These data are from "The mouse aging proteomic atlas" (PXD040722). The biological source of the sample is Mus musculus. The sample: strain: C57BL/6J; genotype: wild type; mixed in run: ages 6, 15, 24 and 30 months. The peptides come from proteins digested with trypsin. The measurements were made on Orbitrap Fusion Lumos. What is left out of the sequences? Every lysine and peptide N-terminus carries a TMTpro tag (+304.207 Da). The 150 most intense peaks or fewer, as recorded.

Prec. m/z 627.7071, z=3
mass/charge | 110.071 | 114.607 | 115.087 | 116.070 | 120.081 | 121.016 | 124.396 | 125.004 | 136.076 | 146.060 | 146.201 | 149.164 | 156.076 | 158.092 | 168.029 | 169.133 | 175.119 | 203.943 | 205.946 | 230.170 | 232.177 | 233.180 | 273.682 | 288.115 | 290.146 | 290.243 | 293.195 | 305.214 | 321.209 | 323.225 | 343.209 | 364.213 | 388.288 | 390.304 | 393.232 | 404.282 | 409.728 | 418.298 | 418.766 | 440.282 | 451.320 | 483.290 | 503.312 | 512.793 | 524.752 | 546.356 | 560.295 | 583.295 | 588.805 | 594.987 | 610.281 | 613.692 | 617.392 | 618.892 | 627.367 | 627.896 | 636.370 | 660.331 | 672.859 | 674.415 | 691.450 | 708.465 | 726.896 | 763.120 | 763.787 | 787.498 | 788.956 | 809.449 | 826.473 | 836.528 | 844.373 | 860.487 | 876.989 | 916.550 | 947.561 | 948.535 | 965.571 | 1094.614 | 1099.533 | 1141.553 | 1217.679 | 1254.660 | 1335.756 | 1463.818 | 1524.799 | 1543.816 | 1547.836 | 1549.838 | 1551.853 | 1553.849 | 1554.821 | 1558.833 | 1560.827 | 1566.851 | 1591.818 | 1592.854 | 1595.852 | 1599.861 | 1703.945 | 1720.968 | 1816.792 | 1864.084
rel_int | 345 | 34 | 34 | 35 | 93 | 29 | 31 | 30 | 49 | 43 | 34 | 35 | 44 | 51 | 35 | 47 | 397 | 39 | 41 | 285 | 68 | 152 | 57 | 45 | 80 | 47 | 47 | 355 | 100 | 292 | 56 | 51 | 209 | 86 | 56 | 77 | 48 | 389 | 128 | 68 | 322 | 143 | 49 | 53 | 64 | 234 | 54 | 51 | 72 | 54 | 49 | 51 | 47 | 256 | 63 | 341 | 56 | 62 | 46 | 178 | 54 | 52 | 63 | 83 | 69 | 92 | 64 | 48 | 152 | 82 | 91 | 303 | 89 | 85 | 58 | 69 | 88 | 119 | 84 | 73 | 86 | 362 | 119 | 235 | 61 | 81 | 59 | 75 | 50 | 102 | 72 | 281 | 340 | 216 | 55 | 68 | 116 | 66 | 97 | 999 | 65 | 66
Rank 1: LQQLEEQTKR
Confidence in the match: confident
Alternatives: none in contention
PTMs: only the fixed ones
Theoretical neutral mass: 1880.0977 Da
Error: +1.0 ppm
Neutral mass: 1880.099 Da
Annotated peaks: 158.092 [y1-NH3], 175.119 [y1], 305.214 [tag ion], 390.304 [a1], 418.298 [b1], 418.766 [y4^2], 483.290 [y5^2], 546.356 [b2], 674.415 [b3], 691.450 [y3-NH3], 708.465 [y3], 787.498 [b4], 836.528 [y4], 916.550 [b5], 947.561 [y5-H2O], 948.535 [y5-NH3], 965.571 [y5], 1094.614 [y6], 1335.756 [y8], 1463.818 [y9]